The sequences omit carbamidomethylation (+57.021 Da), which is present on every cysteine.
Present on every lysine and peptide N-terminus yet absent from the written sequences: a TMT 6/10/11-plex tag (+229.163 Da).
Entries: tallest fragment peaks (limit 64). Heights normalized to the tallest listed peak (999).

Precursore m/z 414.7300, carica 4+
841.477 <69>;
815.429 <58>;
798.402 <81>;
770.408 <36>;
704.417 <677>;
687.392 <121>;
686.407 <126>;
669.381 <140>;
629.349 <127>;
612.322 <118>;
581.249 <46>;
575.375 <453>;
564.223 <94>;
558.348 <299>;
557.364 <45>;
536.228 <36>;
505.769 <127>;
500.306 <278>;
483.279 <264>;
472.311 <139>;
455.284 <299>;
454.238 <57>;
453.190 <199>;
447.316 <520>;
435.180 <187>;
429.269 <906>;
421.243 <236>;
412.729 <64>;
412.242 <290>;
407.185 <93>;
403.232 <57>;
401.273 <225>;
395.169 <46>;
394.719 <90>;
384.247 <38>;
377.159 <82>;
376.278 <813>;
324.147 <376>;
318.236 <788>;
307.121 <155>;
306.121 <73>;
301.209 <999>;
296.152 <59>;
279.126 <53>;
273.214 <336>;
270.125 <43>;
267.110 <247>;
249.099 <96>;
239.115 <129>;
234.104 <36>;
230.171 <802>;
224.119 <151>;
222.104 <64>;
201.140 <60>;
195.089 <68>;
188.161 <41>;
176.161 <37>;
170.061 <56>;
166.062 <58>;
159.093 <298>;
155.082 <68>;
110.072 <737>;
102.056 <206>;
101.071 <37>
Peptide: AQAEWHEQAK
Probability correct: 0.99
Modified residues: only the fixed ones
Chemical formula: C68[13C]8H116N18[15N]2O21
Calculated monoisotopic mass: 1654.8833 Da
Intensity explained: 80%
Bonds covered: 9 of 9
Organism: Desulfitobacterium hafniense
Precursor neutral mass: 1654.891 Da
Ions assigned:
ion	m/z
y1	376.278
y2	447.316
y3	575.375
y4	704.417
y5	841.477
y5++	421.243
b1	301.209
b2	429.269
b3	500.306
b4	629.349
b5	815.429
y3-H2O	557.364
y3-NH3	558.348
y4-H2O	686.407
y4-NH3	687.392
y5-NH3++	412.729
y6-NH3++	505.769
b2-NH3	412.242
b3-NH3	483.279
b4-NH3	612.322
b5-NH3	798.402
a1	273.214
a2	401.273
a3	472.311
int HE-CO	239.115
int HE-H2O	249.099
int HE	267.110
int WH-CO	296.152
int WH	324.147
int HEQ-H2O	377.159
int HEQ	395.169
int EWH-H2O	435.180
int EWH	453.190
int WHEQ	581.249
immonium Q	101.071
immonium E	102.056
immonium H	110.072
immonium W	159.093
cleaved tag	230.171

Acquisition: Material from Desulfitobacterium hafniense DCB-2 was analysed. Sample conditions: strain: DCB-2; material: cells; extract: OFF-Gel peptide fraction; fraction: 05. The peptides come from proteins digested with trypsin. These are HCD spectra acquired on Orbitrap Fusion Lumos.